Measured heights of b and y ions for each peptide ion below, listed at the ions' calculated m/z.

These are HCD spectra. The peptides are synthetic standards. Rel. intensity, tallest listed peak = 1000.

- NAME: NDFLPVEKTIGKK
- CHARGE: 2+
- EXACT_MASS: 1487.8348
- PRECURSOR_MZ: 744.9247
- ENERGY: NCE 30
147.113: 70 [y1],
230.077: 210 [b2],
275.208: 10 [y2],
332.229: 30 [y3],
377.146: 870 [b3],
445.313: 20 [y4],
490.230: 100 [b4],
500.314: 250 [y9++],
546.361: 40 [y5],
556.856: 40 [y10++],
630.390: 120 [y11++],
674.456: 40 [y6],
687.903: 20 [y12++],
803.499: 40 [y7],
902.567: 30 [y8],
999.620: 1000 [y9],
1112.704: 120 [y10],
1157.620: 20 [b10],
1259.772: 40 [y11]

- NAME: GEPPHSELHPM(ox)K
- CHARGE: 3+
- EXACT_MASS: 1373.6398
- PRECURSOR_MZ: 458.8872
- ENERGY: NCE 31
147.113: 63 [y1],
187.071: 526 [b2],
264.634: 42 [y4++],
284.124: 11 [b3],
294.148: 95 [y2],
321.176: 53 [y5++],
385.697: 158 [y6++],
391.201: 1000 [y3],
429.213: 42 [y7++],
497.742: 568 [y8++],
528.260: 95 [y4],
546.269: 716 [y9++],
594.795: 958 [y10++],
641.344: 53 [y5],
770.387: 168 [y6],
857.419: 253 [y7],
994.477: 116 [y8],
1091.530: 63 [y9]

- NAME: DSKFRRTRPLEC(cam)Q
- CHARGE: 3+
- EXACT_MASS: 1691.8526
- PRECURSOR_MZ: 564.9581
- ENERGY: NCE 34
147.076: 1000 [y1],
307.107: 500 [y2],
524.294: 250 [b8++],
693.884: 500 [b11++]